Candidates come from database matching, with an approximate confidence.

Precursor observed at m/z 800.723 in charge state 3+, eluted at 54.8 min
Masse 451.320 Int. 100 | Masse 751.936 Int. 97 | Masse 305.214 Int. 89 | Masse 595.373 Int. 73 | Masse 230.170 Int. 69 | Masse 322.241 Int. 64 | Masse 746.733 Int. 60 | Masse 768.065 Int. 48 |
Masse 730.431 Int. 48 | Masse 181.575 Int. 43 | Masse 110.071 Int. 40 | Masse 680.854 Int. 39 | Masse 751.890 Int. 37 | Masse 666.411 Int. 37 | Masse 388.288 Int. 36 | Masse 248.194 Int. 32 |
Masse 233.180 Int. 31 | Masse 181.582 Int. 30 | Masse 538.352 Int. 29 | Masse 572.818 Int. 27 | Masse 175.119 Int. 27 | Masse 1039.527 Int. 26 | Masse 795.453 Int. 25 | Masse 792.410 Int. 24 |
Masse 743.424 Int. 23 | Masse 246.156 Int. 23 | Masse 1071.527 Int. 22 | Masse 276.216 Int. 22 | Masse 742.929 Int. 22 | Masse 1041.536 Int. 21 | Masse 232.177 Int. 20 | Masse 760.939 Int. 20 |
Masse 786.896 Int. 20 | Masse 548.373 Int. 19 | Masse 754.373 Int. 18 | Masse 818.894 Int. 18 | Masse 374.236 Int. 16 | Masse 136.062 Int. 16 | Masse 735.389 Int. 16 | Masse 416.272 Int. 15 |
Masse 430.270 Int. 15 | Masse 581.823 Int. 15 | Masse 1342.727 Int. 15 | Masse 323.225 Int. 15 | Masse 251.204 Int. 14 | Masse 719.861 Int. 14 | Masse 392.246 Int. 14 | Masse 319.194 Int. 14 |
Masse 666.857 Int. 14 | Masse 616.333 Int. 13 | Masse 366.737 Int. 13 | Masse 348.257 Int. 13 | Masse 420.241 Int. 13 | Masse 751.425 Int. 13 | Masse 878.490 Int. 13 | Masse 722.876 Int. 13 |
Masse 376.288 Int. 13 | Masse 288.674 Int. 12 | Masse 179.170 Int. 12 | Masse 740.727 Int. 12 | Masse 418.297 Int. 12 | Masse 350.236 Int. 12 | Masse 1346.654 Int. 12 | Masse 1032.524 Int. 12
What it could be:
- (+304.21)-RDALVSTDS(+79.97)EM(+15.99)EAGSK(+304.21)	weak
- (+304.21)-RDALVS(+79.97)TDSEM(+15.99)EAGSK(+304.21)	very weak
- (+304.21)-RDALVST(+79.97)DSEM(+15.99)EAGSK(+304.21)	very weak
These differ only in where the modification sits.
Marked peaks (top candidate):
Masse 451.320 Int. 100 (y1) | Masse 751.936 Int. 97 (none) | Masse 305.214 Int. 89 (whole tag) | Masse 595.373 Int. 73 (y3) | Masse 230.170 Int. 69 (none) | Masse 322.241 Int. 64 (none) | Masse 746.733 Int. 60 (none) | Masse 768.065 Int. 48 (precursor-H3PO4³⁺) |
Masse 730.431 Int. 48 (none) | Masse 181.575 Int. 43 (none) | Masse 110.071 Int. 40 (none) | Masse 680.854 Int. 39 (b10-H3PO4²⁺) | Masse 751.890 Int. 37 (none) | Masse 666.411 Int. 37 (y4) | Masse 388.288 Int. 36 (none) | Masse 248.194 Int. 32 (none) |
Masse 233.180 Int. 31 (none) | Masse 181.582 Int. 30 (none) | Masse 538.352 Int. 29 (y2) | Masse 572.818 Int. 27 (b8-H2O²⁺) | Masse 175.119 Int. 27 (none) | Masse 1039.527 Int. 26 (none) | Masse 795.453 Int. 25 (y5) | Masse 792.410 Int. 24 (none) |
Masse 743.424 Int. 23 (none) | Masse 246.156 Int. 23 (none) | Masse 1071.527 Int. 22 (y7) | Masse 276.216 Int. 22 (none) | Masse 742.929 Int. 22 (none) | Masse 1041.536 Int. 21 (none) | Masse 232.177 Int. 20 (none) | Masse 760.939 Int. 20 (none) |
Masse 786.896 Int. 20 (none) | Masse 548.373 Int. 19 (none) | Masse 754.373 Int. 18 (b11-H3PO4²⁺) | Masse 818.894 Int. 18 (b12-H3PO4²⁺) | Masse 374.236 Int. 16 (none) | Masse 136.062 Int. 16 (none) | Masse 735.389 Int. 16 (none) | Masse 416.272 Int. 15 (none) |
Masse 430.270 Int. 15 (b5²⁺) | Masse 581.823 Int. 15 (b8²⁺) | Masse 1342.727 Int. 15 (none) | Masse 323.225 Int. 15 (none) | Masse 251.204 Int. 14 (none) | Masse 719.861 Int. 14 (none) | Masse 392.246 Int. 14 (none) | Masse 319.194 Int. 14 (none) |
Masse 666.857 Int. 14 (none) | Masse 616.333 Int. 13 (b9-H3PO4²⁺) | Masse 366.737 Int. 13 (none) | Masse 348.257 Int. 13 (none) | Masse 420.241 Int. 13 (none) | Masse 751.425 Int. 13 (none) | Masse 878.490 Int. 13 (y6-CH4SO) | Masse 722.876 Int. 13 (none) |
Masse 376.288 Int. 13 (none) | Masse 288.674 Int. 12 (b2²⁺) | Masse 179.170 Int. 12 (none) | Masse 740.727 Int. 12 (none) | Masse 418.297 Int. 12 (none) | Masse 350.236 Int. 12 (none) | Masse 1346.654 Int. 12 (none) | Masse 1032.524 Int. 12 (none)

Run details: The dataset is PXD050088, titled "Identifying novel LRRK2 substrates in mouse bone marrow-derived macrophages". Source species: Mus musculus. Sample details: material: bone marrow-derived macrophages. Enzymatic digestion was performed using trypsin. MS instrument: Orbitrap Eclipse | fragmentation: HCD.